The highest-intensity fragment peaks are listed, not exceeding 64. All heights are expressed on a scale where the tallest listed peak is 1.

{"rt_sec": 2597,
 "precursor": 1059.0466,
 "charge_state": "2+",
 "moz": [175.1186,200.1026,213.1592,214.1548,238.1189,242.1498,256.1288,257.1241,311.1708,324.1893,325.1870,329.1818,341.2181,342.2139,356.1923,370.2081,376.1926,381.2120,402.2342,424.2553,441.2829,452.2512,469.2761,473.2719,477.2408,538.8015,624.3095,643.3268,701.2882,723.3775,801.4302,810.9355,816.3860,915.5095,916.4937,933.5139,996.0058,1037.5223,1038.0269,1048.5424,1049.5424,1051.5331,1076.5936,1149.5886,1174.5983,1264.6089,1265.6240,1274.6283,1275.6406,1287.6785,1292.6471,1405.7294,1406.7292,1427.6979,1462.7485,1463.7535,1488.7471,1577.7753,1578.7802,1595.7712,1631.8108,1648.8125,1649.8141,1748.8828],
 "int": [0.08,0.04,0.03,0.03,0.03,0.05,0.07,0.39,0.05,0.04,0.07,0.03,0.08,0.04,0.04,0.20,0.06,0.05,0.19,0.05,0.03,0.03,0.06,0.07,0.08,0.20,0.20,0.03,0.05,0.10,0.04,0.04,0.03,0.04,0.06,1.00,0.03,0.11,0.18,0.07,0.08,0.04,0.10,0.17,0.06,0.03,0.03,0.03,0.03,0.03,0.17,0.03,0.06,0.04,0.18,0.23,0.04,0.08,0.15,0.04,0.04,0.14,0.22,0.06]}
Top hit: GAQLVADGLE[Methyl]TDPIVFTSNR
Reliability: fairly confident
Other candidates: none in contention
Mods: methylation on E10; Molecular formula: C92H149N25O32; Theoretical neutral mass: 2116.0800 Da; Mass error: -0.7 ppm; Bonds covered: 15 of 19; Residues the ladder does not order: G1-Q3, P13-I14, S18-N19
Annotation:
m/z 175.1186: y1
m/z 200.1026: internal AQ
m/z 213.1592: internal LV
m/z 214.1548: internal QL-CO
m/z 242.1498: internal QL
m/z 257.1241: b3
m/z 341.2181: internal QLV
m/z 342.2139: a4
m/z 370.2081: b4
m/z 376.1926: y3
m/z 441.2829: a5
m/z 452.2512: b5-NH3
m/z 469.2761: b5
m/z 477.2408: y4
m/z 624.3095: y5
m/z 723.3775: y6
m/z 915.5095: y8-H2O
m/z 916.4937: y8-NH3
m/z 933.5139: y8
m/z 1048.5424: y9
m/z 1049.5424: y9+i
m/z 1051.5331: b11-H2O
m/z 1149.5886: y10
m/z 1264.6089: b13-NH3
m/z 1274.6283: y11-H2O
m/z 1275.6406: y11-H2O+i
m/z 1292.6471: y11
m/z 1405.7294: y12
m/z 1462.7485: y13
m/z 1463.7535: y13+i
m/z 1577.7753: y14
m/z 1648.8125: y15
m/z 1649.8141: y15+i

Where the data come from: organism=Flavobacterium johnsoniae UW101. Digestion protease: trypsin. Measurements were performed with Orbitrap Fusion Lumos as the instrument.